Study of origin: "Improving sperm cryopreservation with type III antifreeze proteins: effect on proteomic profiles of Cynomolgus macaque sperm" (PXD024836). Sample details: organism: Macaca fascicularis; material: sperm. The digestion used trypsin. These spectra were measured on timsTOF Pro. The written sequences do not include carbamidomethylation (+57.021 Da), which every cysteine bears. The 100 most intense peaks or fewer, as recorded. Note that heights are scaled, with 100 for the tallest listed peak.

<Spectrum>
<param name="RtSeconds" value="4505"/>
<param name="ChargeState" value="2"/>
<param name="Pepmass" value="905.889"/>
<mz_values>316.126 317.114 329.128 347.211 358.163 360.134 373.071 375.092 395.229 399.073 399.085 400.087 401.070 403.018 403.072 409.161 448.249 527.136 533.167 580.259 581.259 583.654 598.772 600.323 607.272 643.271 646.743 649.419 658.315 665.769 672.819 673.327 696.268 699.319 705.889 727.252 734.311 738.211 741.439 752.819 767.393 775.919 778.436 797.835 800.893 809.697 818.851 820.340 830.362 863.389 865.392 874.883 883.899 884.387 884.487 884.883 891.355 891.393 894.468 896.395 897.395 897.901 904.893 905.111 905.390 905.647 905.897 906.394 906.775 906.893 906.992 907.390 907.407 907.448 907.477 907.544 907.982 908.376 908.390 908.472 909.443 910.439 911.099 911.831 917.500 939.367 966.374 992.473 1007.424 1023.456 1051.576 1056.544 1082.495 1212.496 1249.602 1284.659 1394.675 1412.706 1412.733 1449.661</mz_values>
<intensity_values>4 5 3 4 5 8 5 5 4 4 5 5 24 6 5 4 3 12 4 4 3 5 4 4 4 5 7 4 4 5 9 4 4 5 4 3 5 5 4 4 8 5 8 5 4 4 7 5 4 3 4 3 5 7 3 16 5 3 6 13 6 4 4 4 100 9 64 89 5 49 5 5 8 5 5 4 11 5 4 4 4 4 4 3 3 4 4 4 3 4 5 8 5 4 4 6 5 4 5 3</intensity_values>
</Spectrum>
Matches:
1. WETKNCSIGSTNADDI: very low
Explained peaks: b2 316.126, y10 992.473, b13 1449.661